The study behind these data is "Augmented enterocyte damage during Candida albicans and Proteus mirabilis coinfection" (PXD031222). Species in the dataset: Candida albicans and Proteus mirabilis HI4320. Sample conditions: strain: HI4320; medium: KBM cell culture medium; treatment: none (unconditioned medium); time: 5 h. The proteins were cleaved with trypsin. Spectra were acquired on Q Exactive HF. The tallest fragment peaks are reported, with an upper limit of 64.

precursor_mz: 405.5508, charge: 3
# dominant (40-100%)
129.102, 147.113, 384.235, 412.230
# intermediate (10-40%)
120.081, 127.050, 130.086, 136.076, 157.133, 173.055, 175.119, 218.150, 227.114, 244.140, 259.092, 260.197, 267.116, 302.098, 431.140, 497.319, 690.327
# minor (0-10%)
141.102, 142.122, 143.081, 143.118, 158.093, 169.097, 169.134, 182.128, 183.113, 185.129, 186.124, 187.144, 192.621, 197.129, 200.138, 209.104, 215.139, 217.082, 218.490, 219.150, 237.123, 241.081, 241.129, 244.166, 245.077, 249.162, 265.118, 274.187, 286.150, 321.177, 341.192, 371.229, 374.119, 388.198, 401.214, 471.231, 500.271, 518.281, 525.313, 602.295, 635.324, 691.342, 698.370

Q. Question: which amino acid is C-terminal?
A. That is lysine (K).

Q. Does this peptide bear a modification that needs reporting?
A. No, none.

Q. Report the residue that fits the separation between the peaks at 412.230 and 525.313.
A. The two peaks differ by 113.083; this matches leucine or isoleucine (L/I), residue mass 113.084.

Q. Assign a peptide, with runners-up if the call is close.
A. SRPAIGDEEIK
Probability correct: 99%

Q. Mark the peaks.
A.
y1-18 129.10
y1-17 130.09
y1 147.11
b2-17 227.11
b2 244.14
y2 260.20
GDE internal 302.10
b3 341.19
y3-18 371.23
DEE internal 374.12
a4 384.24
b4 412.23
GDEE internal 431.14
a5 497.32
y4-18 500.27
y4 518.28
b5 525.31
y6 690.33

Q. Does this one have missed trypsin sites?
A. Zero.

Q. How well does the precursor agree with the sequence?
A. A theoretical m/z of 405.5507 puts the error at +0.3 ppm.